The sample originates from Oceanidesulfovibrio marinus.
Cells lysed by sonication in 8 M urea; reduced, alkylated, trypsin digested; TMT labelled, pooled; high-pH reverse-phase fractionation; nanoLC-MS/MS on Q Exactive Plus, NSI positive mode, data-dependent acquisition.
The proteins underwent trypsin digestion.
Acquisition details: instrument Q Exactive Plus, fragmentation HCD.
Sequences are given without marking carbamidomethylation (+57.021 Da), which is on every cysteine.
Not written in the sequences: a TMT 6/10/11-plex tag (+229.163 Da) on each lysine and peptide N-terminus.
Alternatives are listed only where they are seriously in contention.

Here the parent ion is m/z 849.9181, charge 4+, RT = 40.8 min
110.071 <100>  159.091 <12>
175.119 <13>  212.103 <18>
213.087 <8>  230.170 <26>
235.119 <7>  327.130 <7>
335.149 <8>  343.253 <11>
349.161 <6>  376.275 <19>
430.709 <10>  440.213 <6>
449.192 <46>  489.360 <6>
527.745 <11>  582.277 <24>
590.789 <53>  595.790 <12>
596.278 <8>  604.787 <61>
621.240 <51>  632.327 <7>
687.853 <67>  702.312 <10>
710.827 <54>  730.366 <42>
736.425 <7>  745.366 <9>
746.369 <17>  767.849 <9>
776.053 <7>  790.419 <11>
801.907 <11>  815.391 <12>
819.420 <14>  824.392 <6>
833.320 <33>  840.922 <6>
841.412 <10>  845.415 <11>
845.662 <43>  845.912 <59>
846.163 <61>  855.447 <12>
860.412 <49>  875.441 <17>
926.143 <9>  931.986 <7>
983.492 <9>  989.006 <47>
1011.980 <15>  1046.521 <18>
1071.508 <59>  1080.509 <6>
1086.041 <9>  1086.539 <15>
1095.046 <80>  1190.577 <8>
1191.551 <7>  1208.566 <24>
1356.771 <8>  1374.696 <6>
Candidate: LCENNPNHPN[Deamidated]NIFIDAIKPDGDNCR
Match confidence: 98%
Formula: C138[13C]8H228N40[15N]2O47S2
Intensity explained: 86%
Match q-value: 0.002
Stretches of unproven order: C2-E3, P6-N7, A16-I17, P19-D20, G21-D22
Peak labels:
110.07  immonium H
175.12  y1
212.10  int NP
213.09  int PN[Deamidated]
230.17  whole tag
235.12  int HP
327.13  int PN[Deamidated]N
335.15  y2
343.25  b1
349.16  int PNH
440.21  int PN[Deamidated]NI
449.19  y3
595.79  y8++
596.28  b8-NH3++
604.79  b8++
621.24  y5
632.33  b3
687.85  y10++
702.31  b10-NH3++
710.83  b10++
730.37  y17+++
745.37  y11++
746.37  b4
767.85  b11++
776.05  y18+++
801.91  y12++
815.39  b12-H2O++
824.39  b12++
833.32  y7
845.42  precursor-H2O++++
845.66  precursor-NH3++++
845.91  precursor-NH3++++ isotope
846.16  precursor-NH3++++ 2nd isotope
855.45  b18+++
860.41  b5
875.44  y13++
926.14  b20+++
931.99  y14++
983.49  b22+++
989.01  y15++
1011.98  b15++
1046.52  y16++
1071.51  b7
1086.04  y17-H2O++
1086.54  y17-NH3++
1095.05  y17++
1190.58  y8
1191.55  b8-NH3
1208.57  b8
1374.70  y10